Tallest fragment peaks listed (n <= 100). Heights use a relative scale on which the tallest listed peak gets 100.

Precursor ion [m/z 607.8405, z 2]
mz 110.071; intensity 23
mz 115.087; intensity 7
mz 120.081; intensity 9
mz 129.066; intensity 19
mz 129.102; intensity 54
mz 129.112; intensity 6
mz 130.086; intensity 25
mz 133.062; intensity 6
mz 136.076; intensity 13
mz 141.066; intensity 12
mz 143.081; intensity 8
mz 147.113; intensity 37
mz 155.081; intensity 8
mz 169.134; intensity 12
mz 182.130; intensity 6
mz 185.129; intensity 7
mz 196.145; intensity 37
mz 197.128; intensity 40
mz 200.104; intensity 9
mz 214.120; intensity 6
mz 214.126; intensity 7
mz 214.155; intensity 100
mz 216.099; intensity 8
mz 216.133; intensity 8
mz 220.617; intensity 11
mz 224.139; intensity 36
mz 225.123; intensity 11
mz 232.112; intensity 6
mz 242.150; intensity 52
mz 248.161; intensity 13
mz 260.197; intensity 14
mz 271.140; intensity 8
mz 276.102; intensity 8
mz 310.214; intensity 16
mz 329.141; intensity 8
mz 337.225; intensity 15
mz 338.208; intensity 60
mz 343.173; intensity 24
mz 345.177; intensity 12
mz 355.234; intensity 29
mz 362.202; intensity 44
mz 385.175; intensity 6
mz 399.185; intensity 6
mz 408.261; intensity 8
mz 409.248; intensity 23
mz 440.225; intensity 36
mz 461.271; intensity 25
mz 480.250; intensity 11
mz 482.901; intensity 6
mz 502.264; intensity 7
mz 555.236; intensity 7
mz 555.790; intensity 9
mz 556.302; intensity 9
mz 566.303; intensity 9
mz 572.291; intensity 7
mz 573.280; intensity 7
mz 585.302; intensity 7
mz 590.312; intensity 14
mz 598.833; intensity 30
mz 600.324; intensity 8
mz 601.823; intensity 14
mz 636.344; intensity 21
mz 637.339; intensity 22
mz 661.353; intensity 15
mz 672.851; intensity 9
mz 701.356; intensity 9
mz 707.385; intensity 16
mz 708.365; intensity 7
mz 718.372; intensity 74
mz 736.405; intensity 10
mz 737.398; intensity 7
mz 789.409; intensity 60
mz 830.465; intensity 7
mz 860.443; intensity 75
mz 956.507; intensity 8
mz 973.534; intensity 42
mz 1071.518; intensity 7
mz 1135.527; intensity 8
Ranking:
1) QLLAAGAEVNTK, probability 99%
Modified residues: none
Molecular formula: C52H91N15O18
Error: -0.2 ppm
Explained intensity: 65%
Bonds covered: 10 of 11
Taxon: Mus musculus
Measured neutral mass: 1213.666 Da
Order not shown by the fragments: Q1-L2
Marked peaks: 115.09 = int AA-CO, 129.07 = int AG, 129.10 = y1-H2O, 130.09 = y1-NH3, 143.08 = int AA, 147.11 = y1, 185.13 = int LA, 200.10 = int AAG, 214.12 = int VN, 214.16 = a2, 216.10 = int NT, 224.14 = b2-H2O, 225.12 = b2-NH3, 242.15 = b2, 248.16 = y2, 271.14 = int AAGA, 337.23 = b3-H2O, 338.21 = b3-NH3, 345.18 = y3-NH3, 355.23 = b3, 362.20 = y3, 408.26 = b4-H2O, 409.25 = b4-NH3, 461.27 = y4, 573.28 = y5-NH3, 590.31 = y5, 598.83 = precursor-H2O++, 661.35 = y6, 701.36 = y7-NH3, 718.37 = y7, 736.41 = b8-H2O, 789.41 = y8, 860.44 = y9, 956.51 = y10-NH3, 973.53 = y10

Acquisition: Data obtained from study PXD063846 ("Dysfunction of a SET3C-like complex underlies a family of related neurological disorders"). The specimen is from Mus musculus. The sample: strain: Flp-In T-REx 293; material: cells; genotype: TBLR1 knockout; treatment: bait: wild-type TBLR1-mCherry. The protease used was trypsin. Which fragmentation method? HCD.